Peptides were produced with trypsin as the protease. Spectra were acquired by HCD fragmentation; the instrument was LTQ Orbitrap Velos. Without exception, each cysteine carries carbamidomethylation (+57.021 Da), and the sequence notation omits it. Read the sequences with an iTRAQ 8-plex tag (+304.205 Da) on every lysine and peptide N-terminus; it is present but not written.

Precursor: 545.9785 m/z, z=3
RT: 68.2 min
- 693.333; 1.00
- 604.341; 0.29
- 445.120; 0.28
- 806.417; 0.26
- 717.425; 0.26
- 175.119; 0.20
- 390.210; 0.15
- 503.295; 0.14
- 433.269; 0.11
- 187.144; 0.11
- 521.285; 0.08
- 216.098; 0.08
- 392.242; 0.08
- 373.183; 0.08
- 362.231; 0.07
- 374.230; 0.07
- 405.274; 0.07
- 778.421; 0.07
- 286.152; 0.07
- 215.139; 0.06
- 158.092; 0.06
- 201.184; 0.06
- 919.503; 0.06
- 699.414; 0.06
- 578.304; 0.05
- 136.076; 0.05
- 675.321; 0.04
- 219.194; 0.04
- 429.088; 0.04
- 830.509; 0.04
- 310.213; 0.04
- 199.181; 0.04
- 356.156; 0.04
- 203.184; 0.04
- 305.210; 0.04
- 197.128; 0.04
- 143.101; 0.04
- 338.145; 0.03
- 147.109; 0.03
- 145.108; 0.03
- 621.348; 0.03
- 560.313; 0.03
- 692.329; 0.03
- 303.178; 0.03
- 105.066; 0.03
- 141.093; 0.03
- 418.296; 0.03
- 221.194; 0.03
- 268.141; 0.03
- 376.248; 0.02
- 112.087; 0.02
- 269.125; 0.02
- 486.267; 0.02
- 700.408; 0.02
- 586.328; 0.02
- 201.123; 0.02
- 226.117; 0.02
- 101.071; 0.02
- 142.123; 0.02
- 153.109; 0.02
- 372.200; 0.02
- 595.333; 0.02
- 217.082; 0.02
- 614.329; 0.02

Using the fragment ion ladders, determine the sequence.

A neutral mass of 1634.914 Da follows from the precursor at m/z 545.9785 with charge 3+.

y ions: C-terminus first, starting mass water plus a proton (19.018):
y1 175.119: +156.101 = R
y2 303.178: +128.059 = Q
y3 390.210: +87.032 = S
y4 503.295: +113.085 = L/I
y5 604.341: +101.046 = T
y6 717.425: +113.084 = L/I
y7 830.509: +113.084 = L/I
Last y ion to whole peptide (MH+): 805.41 = unidentified residues

Series: b; read from: N-terminus; start: a proton (1.007):
b1 392.242: +391.235 = S with the terminal +304.21
b2 521.285: +129.043 = E
b3 578.304: +57.019 = G
b4 693.333: +115.029 = D
b5 806.417: +113.084 = L/I
b6 919.503: +113.086 = L/I

The assignment is SEGDLILTLSQR, and calculation gives its mass as 1634.915 Da. Note that the steps do not separate L from I.

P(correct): 99%
Peaks accounted for:
- 101.071: immonium Q
- 112.087: immonium R-NH3
- 158.092: y1-NH3
- 175.119: y1
- 187.144: int LT-CO
- 197.128: int LT-H2O
- 201.123: int LS
- 215.139: int LT
- 216.098: int SQ
- 286.152: y2-NH3
- 303.178: y2
- 305.210: intact tag
- 372.200: y3-H2O
- 373.183: y3-NH3
- 390.210: y3
- 392.242: b1
- 486.267: y4-NH3
- 503.295: y4
- 521.285: b2
- 578.304: b3
- 586.328: y5-H2O
- 604.341: y5
- 614.329: y11-NH3²⁺
- 675.321: b4-H2O
- 693.333: b4
- 699.414: y6-H2O
- 700.408: y6-H2O isotope
- 717.425: y6
- 778.421: a5
- 806.417: b5
- 830.509: y7
- 919.503: b6